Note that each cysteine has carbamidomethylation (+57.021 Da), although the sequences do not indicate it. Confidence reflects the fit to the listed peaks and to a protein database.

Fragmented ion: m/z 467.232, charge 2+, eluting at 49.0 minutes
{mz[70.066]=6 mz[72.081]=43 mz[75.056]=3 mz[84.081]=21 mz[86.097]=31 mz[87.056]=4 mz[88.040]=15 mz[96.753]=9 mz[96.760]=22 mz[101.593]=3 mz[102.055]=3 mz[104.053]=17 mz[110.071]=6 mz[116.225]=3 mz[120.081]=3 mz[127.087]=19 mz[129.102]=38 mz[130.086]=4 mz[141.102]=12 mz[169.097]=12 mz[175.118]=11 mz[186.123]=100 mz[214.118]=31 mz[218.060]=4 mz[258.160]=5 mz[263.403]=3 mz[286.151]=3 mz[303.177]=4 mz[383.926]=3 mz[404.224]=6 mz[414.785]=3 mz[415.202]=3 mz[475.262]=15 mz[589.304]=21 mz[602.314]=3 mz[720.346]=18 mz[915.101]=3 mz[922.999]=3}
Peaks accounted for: 175.118 [y1 +R], 303.177 [y3 +AG], 404.224 [y4 +T], 475.262 [y5 +A], 589.304 [y6 +N], 720.346 [y7 +M], 214.118 [b2 +NV], 286.151 [y3-NH3], 87.056 [a1], 186.123 [a2], 72.081 [immonium V], 104.053 [immonium M]
Proposed sequence: NVMNATAGR - 0.99
Modifications: none
Formula: C36H64N14O13S
Bond coverage: 6 of 8
Protein: Peptidase M3A/M3B catalytic domain-containing protein (TRIADDRAFT_22587, B3RQH1)
Residues: 615-623

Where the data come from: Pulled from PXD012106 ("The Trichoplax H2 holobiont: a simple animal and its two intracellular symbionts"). Species sampled: Trichoplax sp. H2. The sample: material: whole animals. Proteins were cut into peptides with trypsin. The fragmentation method was HCD, and the measurements were made on Q Exactive.